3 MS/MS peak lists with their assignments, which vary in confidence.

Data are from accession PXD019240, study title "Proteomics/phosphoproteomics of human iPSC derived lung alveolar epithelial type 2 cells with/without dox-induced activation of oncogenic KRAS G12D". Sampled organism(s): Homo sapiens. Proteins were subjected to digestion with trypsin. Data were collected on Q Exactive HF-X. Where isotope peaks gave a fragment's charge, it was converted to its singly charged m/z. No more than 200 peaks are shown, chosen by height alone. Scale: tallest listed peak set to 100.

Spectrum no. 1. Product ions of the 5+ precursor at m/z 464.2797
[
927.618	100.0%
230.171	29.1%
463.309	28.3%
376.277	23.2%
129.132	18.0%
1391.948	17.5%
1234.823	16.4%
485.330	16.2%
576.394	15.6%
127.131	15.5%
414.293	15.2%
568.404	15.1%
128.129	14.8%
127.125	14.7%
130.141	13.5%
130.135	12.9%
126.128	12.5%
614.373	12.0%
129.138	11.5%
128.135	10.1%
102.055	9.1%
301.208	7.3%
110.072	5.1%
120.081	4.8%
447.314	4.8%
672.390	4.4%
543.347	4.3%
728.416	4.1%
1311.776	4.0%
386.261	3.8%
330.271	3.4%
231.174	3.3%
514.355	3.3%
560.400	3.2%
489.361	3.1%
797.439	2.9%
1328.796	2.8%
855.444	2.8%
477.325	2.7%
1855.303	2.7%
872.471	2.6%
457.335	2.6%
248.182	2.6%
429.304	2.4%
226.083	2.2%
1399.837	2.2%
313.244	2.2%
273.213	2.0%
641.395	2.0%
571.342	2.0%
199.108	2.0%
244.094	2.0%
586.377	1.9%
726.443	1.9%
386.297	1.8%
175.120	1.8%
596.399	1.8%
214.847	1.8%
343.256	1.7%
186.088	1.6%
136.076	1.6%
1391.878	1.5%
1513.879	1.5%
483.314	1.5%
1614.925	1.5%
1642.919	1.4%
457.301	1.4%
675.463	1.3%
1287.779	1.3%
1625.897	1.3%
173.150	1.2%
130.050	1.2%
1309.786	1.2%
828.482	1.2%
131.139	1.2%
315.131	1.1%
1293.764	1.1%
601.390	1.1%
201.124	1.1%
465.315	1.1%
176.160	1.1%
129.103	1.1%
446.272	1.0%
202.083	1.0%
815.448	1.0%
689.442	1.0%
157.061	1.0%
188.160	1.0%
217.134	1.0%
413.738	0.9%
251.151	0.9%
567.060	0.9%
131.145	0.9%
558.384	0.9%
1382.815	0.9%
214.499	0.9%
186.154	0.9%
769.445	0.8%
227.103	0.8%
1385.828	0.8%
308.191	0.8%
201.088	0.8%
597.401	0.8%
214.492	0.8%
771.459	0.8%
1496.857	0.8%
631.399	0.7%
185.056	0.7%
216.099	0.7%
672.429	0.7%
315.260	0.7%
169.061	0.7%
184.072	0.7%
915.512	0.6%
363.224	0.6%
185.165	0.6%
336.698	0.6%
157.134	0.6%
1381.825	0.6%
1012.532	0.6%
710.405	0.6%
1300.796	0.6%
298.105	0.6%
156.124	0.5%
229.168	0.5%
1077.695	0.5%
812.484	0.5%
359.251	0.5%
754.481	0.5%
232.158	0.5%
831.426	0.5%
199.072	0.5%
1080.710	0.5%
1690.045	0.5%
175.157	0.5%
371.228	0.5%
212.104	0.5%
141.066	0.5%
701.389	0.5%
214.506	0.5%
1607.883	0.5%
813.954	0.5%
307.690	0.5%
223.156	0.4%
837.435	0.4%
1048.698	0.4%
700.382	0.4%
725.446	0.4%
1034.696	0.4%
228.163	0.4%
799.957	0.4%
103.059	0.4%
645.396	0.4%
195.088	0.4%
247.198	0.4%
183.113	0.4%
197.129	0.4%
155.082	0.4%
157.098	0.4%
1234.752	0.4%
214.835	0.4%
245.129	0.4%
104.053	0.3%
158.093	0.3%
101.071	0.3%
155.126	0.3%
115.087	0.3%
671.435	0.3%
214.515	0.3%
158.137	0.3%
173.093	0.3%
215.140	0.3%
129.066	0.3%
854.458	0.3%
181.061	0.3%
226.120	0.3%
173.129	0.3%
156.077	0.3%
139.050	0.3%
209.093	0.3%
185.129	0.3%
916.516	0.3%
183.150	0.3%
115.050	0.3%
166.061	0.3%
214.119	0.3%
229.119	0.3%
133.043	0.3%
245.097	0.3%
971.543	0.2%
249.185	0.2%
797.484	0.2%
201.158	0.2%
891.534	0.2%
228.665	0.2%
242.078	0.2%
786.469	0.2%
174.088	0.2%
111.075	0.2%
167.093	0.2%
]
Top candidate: (tmt)-ALAENSGVK(tmt)ANEVISK(tmt) - 0.98
Modified residues: a TMT 6/10/11-plex tag on the N-terminus, a TMT 6/10/11-plex tag on K9 and a TMT 6/10/11-plex tag on K16
Molecular formula: C93[13C]12H180N23[15N]3O31
Peak labels: immonium E = 102.06 | immonium E isotope = 103.06 | reporter = 126.13 | reporter = 127.13 | reporter = 127.13 | reporter = 128.13 | reporter = 128.14 | reporter = 129.13 | reporter = 129.14 | reporter = 130.14 | reporter = 130.14 | reporter = 131.14 | reporter = 131.15 | y2-H2O^2+ = 223.16 | intact tag = 230.17 | intact tag isotope = 231.17 | y2^2+ = 232.16 | a1 = 273.21 | b1 = 301.21 | int AEN = 315.13 | y1-NH3 = 359.25 | y1 = 376.28 | a2 = 386.30 | b2 = 414.29 | a3 = 457.34 | b3 = 485.33 | int GVK(tmt) = 514.36 | int K(tmt)AN = 543.35 | y3-H2O = 558.38 | y3 = 576.39 | a4 = 586.38 | int SGVK(tmt) = 601.39 | b4 = 614.37 | int K(tmt)ANE = 672.39 | y4 = 675.46 | b5-H2O = 710.41 | b5 = 728.42 | b6-H2O = 797.44 | b6 = 815.45 | b7-H2O = 854.46 | b7-NH3 = 855.44 | b7 = 872.47 | b8 = 971.54 | a9 = 1300.80 | b9-NH3 = 1311.78 | b9 = 1328.80 | b10-H2O = 1381.83 | b10-NH3 = 1382.82 | b10 = 1399.84 | b11-NH3 = 1496.86 | b11 = 1513.88 | a12 = 1614.93 | b12-NH3 = 1625.90 | b12 = 1642.92

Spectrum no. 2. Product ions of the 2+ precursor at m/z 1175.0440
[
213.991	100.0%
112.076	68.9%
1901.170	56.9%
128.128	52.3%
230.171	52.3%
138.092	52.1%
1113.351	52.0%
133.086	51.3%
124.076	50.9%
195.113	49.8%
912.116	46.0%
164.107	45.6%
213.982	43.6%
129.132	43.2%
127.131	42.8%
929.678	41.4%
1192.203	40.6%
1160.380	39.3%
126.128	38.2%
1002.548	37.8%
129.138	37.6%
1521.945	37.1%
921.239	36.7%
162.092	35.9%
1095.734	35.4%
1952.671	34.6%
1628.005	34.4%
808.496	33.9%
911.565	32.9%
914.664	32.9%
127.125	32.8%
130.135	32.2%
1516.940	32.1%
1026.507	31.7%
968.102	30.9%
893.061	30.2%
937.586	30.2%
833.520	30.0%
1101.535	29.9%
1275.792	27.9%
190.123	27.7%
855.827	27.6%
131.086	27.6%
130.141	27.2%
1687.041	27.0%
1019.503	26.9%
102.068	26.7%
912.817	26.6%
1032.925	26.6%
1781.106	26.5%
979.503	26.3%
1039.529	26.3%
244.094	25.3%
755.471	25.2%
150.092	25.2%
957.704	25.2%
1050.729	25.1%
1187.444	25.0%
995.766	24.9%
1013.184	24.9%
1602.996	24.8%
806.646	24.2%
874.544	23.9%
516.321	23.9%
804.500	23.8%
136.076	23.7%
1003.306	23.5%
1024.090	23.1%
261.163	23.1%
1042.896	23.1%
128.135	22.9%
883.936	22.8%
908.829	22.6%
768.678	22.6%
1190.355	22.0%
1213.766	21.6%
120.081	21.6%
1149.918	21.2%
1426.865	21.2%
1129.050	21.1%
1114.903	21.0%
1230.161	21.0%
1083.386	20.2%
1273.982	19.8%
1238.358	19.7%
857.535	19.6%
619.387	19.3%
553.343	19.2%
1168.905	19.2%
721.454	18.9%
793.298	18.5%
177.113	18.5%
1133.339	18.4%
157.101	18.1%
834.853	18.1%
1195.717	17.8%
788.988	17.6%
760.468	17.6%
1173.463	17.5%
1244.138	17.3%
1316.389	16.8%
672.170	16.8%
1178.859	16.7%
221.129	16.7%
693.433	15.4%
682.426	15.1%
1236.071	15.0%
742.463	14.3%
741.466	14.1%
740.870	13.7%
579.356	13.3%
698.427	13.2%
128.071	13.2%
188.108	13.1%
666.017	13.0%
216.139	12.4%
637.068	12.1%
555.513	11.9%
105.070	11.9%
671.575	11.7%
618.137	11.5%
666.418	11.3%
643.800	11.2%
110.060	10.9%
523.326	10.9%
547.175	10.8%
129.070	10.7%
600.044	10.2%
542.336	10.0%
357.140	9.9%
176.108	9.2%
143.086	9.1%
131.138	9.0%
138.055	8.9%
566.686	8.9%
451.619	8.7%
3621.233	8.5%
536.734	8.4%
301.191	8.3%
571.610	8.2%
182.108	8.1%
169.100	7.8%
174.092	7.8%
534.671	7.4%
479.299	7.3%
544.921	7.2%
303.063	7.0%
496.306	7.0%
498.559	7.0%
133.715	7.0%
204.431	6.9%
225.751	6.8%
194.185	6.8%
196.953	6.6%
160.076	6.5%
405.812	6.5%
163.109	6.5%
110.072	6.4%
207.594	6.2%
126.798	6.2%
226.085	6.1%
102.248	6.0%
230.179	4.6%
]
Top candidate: (tmt)-GSVAMAIC(cam)DGSSSQQWHLEG - 0.60; other - 0.40
Peak labels: immonium H = 110.07 | reporter = 126.13 | reporter = 127.13 | reporter = 127.13 | reporter = 128.13 | reporter = 128.14 | reporter = 129.13 | reporter = 129.14 | reporter = 130.14 | reporter = 130.14 | reporter = 131.14 | intact tag = 230.17 | b8 = 1019.50

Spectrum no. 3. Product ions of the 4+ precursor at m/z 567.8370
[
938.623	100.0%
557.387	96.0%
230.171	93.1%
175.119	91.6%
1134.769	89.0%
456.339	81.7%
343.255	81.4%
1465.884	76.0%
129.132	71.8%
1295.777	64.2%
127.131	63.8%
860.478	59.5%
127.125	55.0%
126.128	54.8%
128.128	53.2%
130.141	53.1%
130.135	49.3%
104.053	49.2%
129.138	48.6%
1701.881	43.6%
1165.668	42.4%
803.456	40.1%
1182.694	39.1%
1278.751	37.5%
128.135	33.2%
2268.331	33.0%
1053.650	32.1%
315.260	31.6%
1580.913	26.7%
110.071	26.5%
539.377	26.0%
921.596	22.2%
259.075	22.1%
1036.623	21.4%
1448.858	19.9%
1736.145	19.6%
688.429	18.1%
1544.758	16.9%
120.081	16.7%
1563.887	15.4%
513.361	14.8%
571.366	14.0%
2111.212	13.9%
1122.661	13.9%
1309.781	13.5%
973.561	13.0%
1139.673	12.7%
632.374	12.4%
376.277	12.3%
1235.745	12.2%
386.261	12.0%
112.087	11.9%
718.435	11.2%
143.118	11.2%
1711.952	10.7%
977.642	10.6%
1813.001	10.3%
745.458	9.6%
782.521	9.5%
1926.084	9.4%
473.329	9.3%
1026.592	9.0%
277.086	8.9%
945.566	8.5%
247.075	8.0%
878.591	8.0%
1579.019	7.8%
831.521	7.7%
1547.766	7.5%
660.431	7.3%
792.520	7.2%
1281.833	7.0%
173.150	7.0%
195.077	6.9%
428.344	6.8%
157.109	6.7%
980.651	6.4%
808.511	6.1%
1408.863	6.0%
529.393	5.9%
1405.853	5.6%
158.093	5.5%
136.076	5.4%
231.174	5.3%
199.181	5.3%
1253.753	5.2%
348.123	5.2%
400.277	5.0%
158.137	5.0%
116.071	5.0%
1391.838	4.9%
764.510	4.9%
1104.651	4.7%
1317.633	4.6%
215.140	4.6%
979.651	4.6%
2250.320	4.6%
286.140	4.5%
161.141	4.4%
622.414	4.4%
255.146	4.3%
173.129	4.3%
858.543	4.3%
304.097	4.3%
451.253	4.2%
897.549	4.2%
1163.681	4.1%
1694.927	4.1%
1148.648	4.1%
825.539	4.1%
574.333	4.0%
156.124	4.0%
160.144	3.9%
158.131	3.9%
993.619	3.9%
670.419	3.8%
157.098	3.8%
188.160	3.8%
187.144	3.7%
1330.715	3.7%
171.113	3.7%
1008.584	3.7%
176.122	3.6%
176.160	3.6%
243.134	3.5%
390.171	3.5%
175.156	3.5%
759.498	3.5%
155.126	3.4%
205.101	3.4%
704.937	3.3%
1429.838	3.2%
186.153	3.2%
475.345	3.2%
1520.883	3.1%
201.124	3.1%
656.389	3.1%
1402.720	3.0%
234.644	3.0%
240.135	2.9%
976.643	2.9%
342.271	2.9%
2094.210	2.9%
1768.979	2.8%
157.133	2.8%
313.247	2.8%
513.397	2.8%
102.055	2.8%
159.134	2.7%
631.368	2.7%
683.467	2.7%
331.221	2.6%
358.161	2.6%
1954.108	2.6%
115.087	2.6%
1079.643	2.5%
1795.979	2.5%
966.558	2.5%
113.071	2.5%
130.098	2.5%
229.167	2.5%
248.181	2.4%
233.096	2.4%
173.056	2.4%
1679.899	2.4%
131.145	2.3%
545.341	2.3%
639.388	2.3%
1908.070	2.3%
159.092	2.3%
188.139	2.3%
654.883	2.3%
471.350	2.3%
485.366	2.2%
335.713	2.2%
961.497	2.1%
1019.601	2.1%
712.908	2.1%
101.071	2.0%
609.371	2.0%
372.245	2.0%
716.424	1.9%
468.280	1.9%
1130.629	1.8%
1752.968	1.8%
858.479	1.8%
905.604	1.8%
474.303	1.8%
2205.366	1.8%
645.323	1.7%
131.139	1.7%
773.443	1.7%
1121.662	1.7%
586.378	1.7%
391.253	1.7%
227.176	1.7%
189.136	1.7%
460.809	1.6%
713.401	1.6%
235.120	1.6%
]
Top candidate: (tmt)-ILTMDGLIEDIK(tmt)HRR - 0.99
Modified residues: a TMT 6/10/11-plex tag on the N-terminus and a TMT 6/10/11-plex tag on K12
Molecular formula: C94[13C]8H176N26[15N]2O27S
Peak labels: immonium E = 102.06 | immonium M = 104.05 | immonium H = 110.07 | immonium R-NH3 = 112.09 | reporter = 126.13 | reporter = 127.13 | reporter = 127.13 | reporter = 128.13 | reporter = 128.14 | reporter = 129.13 | reporter = 129.14 | reporter = 130.14 | reporter = 130.14 | reporter = 131.14 | reporter = 131.15 | int GL-CO = 143.12 | y1-H2O = 157.11 | y1-NH3 = 158.09 | int GL = 171.11 | int DG = 173.06 | y1 = 175.12 | y1 isotope = 176.12 | int LT-CO = 187.14 | int LI-CO = 199.18 | int TM-CO = 205.10 | int LT = 215.14 | int LI = 227.18 | intact tag = 230.17 | intact tag isotope = 231.17 | int TM = 233.10 | y3^2+ = 234.64 | int IE = 243.13 | int MD = 247.08 | int DGL = 286.14 | int MDG = 304.10 | a1 = 315.26 | y2 = 331.22 | b1 = 343.26 | int TMD = 348.12 | int IED = 358.16 | a2 = 428.34 | y3-NH3 = 451.25 | b2 = 456.34 | y3 = 468.28 | int IK(tmt) = 471.35 | a3 = 529.39 | b3-H2O = 539.38 | b3 = 557.39 | int DIK(tmt) = 586.38 | y8-H2O^2+ = 639.39 | a4 = 660.43 | b4-H2O = 670.42 | b4 = 688.43 | y9^2+ = 704.94 | int IK(tmt)HR = 764.51 | b5 = 803.46 | y4-NH3 = 808.51 | y4 = 825.54 | b6 = 860.48 | y5-NH3 = 921.60 | y5 = 938.62 | a7 = 945.57 | b7 = 973.56 | y6-NH3 = 1036.62 | y6 = 1053.65 | y7-NH3 = 1165.67 | y7 = 1182.69 | y8-NH3 = 1278.75 | y8 = 1295.78 | b10 = 1330.72 | y9-NH3 = 1391.84 | y9 = 1408.86 | y10-NH3 = 1448.86 | y10 = 1465.88 | y11-NH3 = 1563.89 | y11 = 1580.91 | y12-NH3 = 1694.93 | y12 = 1711.95 | y13-NH3 = 1795.98 | y13 = 1813.00 | y14-H2O = 1908.07 | y14 = 1926.08 | b14 = 2094.21 | precursor = 2268.33